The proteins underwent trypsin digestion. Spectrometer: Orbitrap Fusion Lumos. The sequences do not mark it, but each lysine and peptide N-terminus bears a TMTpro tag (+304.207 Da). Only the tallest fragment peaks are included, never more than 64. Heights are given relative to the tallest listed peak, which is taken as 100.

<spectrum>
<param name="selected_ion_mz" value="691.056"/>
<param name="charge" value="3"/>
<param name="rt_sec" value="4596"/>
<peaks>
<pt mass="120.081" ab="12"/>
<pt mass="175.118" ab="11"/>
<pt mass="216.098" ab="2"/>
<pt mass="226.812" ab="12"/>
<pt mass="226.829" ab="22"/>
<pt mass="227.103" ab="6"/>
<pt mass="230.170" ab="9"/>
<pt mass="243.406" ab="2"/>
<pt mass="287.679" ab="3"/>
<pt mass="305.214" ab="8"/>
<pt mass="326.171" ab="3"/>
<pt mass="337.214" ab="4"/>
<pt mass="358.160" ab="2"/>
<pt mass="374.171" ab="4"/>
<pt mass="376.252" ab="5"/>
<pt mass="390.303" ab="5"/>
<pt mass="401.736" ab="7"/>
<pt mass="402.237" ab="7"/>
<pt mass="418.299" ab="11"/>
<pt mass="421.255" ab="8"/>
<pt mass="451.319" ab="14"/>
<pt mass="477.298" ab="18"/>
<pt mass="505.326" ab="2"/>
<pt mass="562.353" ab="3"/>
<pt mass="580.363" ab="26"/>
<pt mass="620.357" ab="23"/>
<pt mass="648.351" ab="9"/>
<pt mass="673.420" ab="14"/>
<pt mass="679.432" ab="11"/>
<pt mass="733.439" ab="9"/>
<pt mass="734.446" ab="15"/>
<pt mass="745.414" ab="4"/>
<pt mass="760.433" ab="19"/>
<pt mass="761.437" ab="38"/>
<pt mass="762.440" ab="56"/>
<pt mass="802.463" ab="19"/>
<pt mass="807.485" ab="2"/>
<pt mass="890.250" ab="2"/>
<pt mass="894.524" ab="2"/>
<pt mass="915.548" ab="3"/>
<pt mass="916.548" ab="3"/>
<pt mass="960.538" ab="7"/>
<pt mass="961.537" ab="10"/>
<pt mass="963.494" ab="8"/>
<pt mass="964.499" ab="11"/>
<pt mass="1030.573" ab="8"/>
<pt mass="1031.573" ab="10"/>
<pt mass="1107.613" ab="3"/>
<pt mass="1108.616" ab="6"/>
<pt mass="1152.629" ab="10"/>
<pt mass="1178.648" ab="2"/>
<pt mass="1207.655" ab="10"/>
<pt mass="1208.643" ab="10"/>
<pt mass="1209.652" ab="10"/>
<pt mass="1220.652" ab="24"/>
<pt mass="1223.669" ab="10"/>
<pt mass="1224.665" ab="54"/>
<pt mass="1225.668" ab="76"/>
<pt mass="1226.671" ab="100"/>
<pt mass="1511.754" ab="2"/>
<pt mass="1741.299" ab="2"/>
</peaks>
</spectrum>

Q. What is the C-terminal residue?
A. K, lysine.

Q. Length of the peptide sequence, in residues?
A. 13 residues long.

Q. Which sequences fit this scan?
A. ATPVELDFSQVEK 99%

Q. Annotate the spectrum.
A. 451.32 y1; 580.36 y2; 679.43 y3; 807.49 y4; 894.52 y5; 376.25 b1; 477.30 b2; 673.42 b4; 802.46 b5; 915.55 b6; 1030.57 b7; 562.35 y2-H2O; 120.08 imm(F); 305.21 tag ion; 916.55 b6 M+1
Probable second peptide in the scan: ISDIPEFVR, charge 2, m/z 690.40; its peaks: 175.12 y1; 421.26 y3; 620.36 b3; 733.44 b4; 760.43 y6